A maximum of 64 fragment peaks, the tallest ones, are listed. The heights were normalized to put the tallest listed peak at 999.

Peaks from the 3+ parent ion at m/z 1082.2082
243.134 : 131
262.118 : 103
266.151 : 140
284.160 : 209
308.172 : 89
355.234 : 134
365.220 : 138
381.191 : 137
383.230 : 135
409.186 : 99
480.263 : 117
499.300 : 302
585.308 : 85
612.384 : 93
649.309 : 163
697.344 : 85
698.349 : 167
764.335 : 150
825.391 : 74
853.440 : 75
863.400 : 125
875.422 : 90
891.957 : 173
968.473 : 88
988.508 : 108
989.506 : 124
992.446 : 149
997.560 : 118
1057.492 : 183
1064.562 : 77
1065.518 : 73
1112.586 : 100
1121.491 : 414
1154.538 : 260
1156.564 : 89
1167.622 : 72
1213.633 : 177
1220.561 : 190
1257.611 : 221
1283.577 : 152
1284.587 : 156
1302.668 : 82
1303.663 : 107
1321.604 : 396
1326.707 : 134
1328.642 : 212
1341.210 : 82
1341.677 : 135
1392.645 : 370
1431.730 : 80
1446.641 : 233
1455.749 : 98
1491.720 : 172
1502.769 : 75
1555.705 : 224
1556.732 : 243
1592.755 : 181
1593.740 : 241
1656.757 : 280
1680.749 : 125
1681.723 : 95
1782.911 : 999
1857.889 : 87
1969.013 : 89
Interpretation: TPQGPVSATVEVSSPTGFAQ(+0.98)SQVLEDVSQAAR
ID confidence: possible
Other candidates: TPQGPVSATVEVSSPTGFAQSQ(+0.98)VLEDVSQAAR (unlikely)
These differ only in where the modification sits.
Measured neutral mass: 3243.603 Da
Assigned peaks, assuming the first:
875.422: y8
988.508: y9
1302.668: y12
1431.730: y13
1502.769: y14
989.506: y9 13C
1303.663: y12 13C

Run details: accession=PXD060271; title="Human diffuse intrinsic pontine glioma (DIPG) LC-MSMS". Species of origin: Homo sapiens. Sample conditions: material: cells; extract: anti-Flag immunoprecipitation. enzyme=trypsin. Setup: Q Exactive HF, HCD.